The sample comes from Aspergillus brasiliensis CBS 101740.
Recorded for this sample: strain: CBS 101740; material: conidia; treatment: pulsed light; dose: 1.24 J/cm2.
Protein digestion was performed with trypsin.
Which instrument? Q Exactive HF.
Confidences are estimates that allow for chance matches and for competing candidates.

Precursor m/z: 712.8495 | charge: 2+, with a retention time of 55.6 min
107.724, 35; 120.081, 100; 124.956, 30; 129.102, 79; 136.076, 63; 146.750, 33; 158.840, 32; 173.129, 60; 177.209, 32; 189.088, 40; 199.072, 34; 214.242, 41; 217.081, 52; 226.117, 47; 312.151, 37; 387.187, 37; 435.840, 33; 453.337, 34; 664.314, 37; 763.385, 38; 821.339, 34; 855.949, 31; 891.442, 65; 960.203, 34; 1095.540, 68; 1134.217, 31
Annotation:
664.31,y6
763.39,y7 +V
891.44,y8 +Q
1095.54,y10 +GF
217.08,b2 +DT
387.19,b4 +LG
129.10,y1-H2O
199.07,b2-H2O
312.15,b3-H2O
189.09,a2
120.08,imm. F
Sequence: DTLGFQVDSVESK
Est. probability: 0.99
Also possible: none
Elemental formula: C61H97N15O24; Calculated mass: 1423.6831 Da; Error: +1.0 ppm; Share of listed intensity explained: 51%; Cleavages seen: 6 of 12; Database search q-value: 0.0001; Protein: N-acetyltransferase domain-containing protein (ASPBRDRAFT_526721, A0A1L9UR74); Organism: Aspergillus brasiliensis; Observed mass: 1423.684 Da; Stretches of unproven order: D1-T2, D8-K13